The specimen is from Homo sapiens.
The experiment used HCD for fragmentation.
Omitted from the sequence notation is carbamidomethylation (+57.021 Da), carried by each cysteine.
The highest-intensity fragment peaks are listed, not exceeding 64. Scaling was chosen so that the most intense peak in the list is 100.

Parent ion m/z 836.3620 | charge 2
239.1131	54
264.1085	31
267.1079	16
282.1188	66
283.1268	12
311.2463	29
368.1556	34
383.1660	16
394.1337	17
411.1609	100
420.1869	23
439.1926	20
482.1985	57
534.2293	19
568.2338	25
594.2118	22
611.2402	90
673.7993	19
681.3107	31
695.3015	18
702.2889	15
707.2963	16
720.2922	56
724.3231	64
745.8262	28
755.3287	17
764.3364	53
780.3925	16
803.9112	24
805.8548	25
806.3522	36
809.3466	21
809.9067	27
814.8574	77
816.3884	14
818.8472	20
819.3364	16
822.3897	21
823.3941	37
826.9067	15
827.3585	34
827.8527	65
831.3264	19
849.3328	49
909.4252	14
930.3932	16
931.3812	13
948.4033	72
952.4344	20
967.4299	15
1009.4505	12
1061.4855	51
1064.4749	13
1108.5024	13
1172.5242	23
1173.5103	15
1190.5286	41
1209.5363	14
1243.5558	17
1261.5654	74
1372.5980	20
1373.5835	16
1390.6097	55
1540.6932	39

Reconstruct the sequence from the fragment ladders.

Charge 2+ and m/z 836.3620 put the neutral mass of the precursor at 1670.709 Da.

y ions, from the C-terminus, starting at water plus a proton (19.018):
y2 283.1268: +264.1090 = possibly T + Y (order not shown)
y3 420.1869: +137.0601 = H
y4 534.2293: +114.0424 = N
y(n) 720.2922: +186.0629 = possibly W, or A + D, or E + G (order not shown)
y(n) 849.3328: +129.0406 = E
y(n) 948.4033: +99.0705 = V
y(n) 1061.4855: +113.0822 = L/I
y(n) 1190.5286: +129.0431 = E
y(n) 1261.5654: +71.0368 = A
y(n) 1390.6097: +129.0443 = E
Last y ion to whole peptide (MH+): 281.11 = a gap (residues unknown)

Starting from a proton (1.007), the b series reads from the N-terminus:
b(n) 282.1188: +281.1115 = a gap (residues unknown)
b(n) 411.1609: +129.0421 = E
b(n) 482.1985: +71.0376 = A
b(n) 611.2402: +129.0417 = E
b(n) 724.3231: +113.0829 = L/I
b(n) 823.3941: +99.0710 = V
b(n) 952.4344: +129.0403 = E
b(n) 1009.4505: +57.0161 = G

The complement of y 534.2293 lies 129.04 from b 1009.4505: E

Together the steps give [281.1115 Da]EAELVEGENH[264.1090 Da], with each open stretch written as its mass. Leu and Ile weigh the same, so both are written L.

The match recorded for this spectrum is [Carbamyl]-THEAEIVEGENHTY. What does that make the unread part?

- [Carbamyl]-TH: calculated 281.112, observed 281.1115
- TY: calculated 264.111, observed 264.1090
Its calculated mass is 1670.717 Da, and the precursor gives 1670.709.

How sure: high, 99%
Fragment assignments:
internal-HT 239.11
b2-H2O 264.11
internal-HE 267.11
b2 282.12
y2 283.13
a3 383.17
b3 411.16
y3 420.19
b4 482.20
y4 534.23
b5 611.24
b12²⁺ 695.30
y6-H2O 702.29
y6 720.29
b6 724.32
b13²⁺ 745.83
y13-H2O²⁺ 755.33
y13²⁺ 764.34
b7 823.39
precursor-H2O²⁺ 827.36
precursor-NH3²⁺ 827.85
y7-H2O 831.33
y7 849.33
y8-H2O 930.39
y8-NH3 931.38
y8 948.40
b8 952.43
b9 1009.45
y9 1061.49
y10-H2O 1172.52
y10-NH3 1173.51
y10 1190.53
y11-H2O 1243.56
y11 1261.57
y12-NH3 1373.58
y12 1390.61